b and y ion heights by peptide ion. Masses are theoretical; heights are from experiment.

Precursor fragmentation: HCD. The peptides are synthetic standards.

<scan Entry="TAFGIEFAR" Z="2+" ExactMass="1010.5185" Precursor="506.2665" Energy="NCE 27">
<mass>173.0921 175.1190 246.1561 318.1792 320.1605 346.6899 377.1819 393.2245 420.2242 455.7427 490.2660 522.2671 619.3086 635.3511 692.3726 766.3770 839.4410 910.4781</mass>
<height>68 4 4 12 8 1 8 19 48 1 2 55 1 24 100 1 100 5</height>
<assignment>"b2" "y1" "y2" "y5^2" "b3" "y6^2" "b4" "y3" "y7^2" "y8^2" "b5" "y4" "b6" "y5" "y6" "b7" "y7" "y8"</assignment>
</scan>

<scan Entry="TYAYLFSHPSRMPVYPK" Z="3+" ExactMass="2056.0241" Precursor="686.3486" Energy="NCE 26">
<mass>147.1128 244.1656 265.1183 336.1554 407.2289 499.2187 537.7919 603.3501 606.3214 612.3028 649.8373 662.3276 723.3715 734.3906 776.3743 779.9136 825.9085 861.4453 896.9638 907.4402 978.4955 983.4622 1074.5764 1211.6354 1551.7413</mass>
<height>1 14 30 19 4 3 5 1 4 2 11 1 27 1 1 31 2 41 100 4 5 1 6 1 1</height>
<assignment>"y1" "y2" "b2" "b3" "y3" "b4" "y9^2" "y5" "y10^2" "b5" "y11^2" "b11^2" "y12^2" "y6" "b13^2" "y13^2" "b14^2" "y14^2" "y15^2" "b15^2" "y16^2" "b8" "y9" "y10" "b13"</assignment>
</scan>

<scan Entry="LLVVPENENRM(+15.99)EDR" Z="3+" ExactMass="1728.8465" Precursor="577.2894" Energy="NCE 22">
<mass>175.1190 227.1754 290.1459 326.2438 418.6876 425.3122 540.2303 604.7516 653.2780 702.8123 720.8612 752.3464 808.8885</mass>
<height>1 23 1 12 1 4 1 1 61 33 4 100 7</height>
<assignment>"y1" "b2" "y2" "b3" "y6^2" "b4" "y8^2" "y9^2" "y10^2" "y11^2" "b12^2" "y12^2" "y13^2"</assignment>
</scan>